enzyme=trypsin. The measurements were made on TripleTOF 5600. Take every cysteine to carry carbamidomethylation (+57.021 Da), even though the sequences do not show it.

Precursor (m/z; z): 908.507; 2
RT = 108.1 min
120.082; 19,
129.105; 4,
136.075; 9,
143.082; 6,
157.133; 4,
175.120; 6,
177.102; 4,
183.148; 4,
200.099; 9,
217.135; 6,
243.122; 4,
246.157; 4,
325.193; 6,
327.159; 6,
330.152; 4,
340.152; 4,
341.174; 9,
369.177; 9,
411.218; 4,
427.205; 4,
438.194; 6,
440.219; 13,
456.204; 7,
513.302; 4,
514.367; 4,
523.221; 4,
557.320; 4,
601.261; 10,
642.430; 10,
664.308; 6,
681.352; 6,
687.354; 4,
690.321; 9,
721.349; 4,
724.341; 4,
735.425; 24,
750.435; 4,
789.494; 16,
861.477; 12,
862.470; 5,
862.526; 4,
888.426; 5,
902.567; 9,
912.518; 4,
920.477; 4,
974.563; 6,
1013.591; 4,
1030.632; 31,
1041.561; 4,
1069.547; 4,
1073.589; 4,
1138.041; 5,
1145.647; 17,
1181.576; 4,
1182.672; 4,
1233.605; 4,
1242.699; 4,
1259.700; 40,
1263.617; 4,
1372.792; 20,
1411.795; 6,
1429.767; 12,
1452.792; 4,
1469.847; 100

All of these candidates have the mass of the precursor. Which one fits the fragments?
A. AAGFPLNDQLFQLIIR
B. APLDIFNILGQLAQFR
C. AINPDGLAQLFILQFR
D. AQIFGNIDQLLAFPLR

Choice A (AAGFPLNDQLFQLIIR). Matched b and y ions: 13 for A, 2 for B, 2 for C and 2 for D.

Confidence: very strong
Ion assignments: 1469.847 (y12), 1259.700 (y10), 1030.632 (y8), 735.425 (y12^2), 1372.792 (y11), 120.082 (imm(F)), 1145.647 (y9), 789.494 (y6), 642.430 (y5), 902.567 (y7), 200.099 (b3), 143.082 (b2), 175.120 (y1), 681.352 (int PLNDQL), 514.367 (y4), 1013.591 (y8-17), 1242.699 (y10-17), 1452.792 (y12-17)